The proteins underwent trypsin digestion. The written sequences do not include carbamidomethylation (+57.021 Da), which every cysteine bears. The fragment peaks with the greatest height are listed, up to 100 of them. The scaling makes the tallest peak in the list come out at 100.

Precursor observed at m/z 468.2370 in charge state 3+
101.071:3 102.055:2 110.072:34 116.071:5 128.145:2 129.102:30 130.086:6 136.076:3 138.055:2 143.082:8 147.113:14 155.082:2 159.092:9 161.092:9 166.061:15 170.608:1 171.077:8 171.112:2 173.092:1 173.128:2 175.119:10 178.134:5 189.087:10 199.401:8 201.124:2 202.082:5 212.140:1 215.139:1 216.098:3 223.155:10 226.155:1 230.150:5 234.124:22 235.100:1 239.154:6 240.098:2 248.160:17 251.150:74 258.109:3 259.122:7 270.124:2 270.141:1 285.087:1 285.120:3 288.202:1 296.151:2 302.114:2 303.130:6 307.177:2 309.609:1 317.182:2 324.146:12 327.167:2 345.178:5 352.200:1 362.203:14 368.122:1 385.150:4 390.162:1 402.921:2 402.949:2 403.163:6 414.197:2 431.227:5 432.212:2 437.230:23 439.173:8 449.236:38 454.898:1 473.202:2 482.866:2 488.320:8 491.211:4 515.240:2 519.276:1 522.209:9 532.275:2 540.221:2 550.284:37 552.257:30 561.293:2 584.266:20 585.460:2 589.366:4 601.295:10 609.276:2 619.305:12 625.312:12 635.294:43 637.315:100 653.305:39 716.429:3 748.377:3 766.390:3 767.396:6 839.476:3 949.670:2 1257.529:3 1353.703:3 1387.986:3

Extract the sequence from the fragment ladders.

The precursor appears at m/z 468.2370 with charge 3+; its neutral mass is 1401.689 Da.

y series read C-terminus first; origin at water plus a proton (19.018):
y1 147.113: +128.095 = K
y2 248.160: +101.047 = T
y3 362.203: +114.043 = N
y4 449.236: +87.033 = S
y5 550.284: +101.048 = T
y6 637.315: +87.031 = S
Beyond the last y ion, up to the whole peptide (MH+): 765.38 = a stretch that the mass alone does not identify

Reading the b ions from the N-terminus, with a proton (1.007) as the start:
b2 251.150: +250.143 = a gap that could be H + L/I
b3 437.230: +186.080 = W
b4 552.257: +115.027 = D
b5 653.305: +101.048 = T
b6 766.390: +113.085 = L/I

What the steps support is {250.143}WDTLSTSNTK; they leave the rest open. Mass does not tell L from I, so L stands for either.

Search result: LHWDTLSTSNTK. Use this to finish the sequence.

- LH: calculated 250.143, observed 250.143
The peptide's calculated mass is 1401.689 Da.

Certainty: high
Annotation:
  637.32 y6
  251.15 b2
  635.29 b5-H2O
  653.31 b5
  449.24 y4
  550.28 y5
  110.07 immonium H
  552.26 b4
  129.10 y1-H2O
  437.23 b3
  248.16 y2
  147.11 y1
  362.20 y3
  625.31 a5
  324.15 internal HW
  619.31 y6-H2O
  189.09 internal ST
  223.16 a2
  159.09 immonium W
  161.09 internal ST-CO
  439.17 internal HWD
  171.08 internal ST-H2O
  403.16 internal WDT
  130.09 y1-NH3
  303.13 internal TSN
  202.08 internal SN
  230.15 y2-H2O
  345.18 y3-NH3
  116.07 y2-NH3^2
  431.23 y4-H2O
  385.15 internal WDT-H2O
  216.10 internal NT
  285.12 internal TSN-H2O
  748.38 b6-H2O
  766.39 b6
  173.13 internal LS-CO
  296.15 internal HW-CO
  540.22 internal HWDT
  432.21 y4-NH3
  201.12 internal LS
  302.11 internal WD
  532.28 y5-H2O
  390.16 internal STSN
  215.14 internal TL
  173.09 y3-NH3^2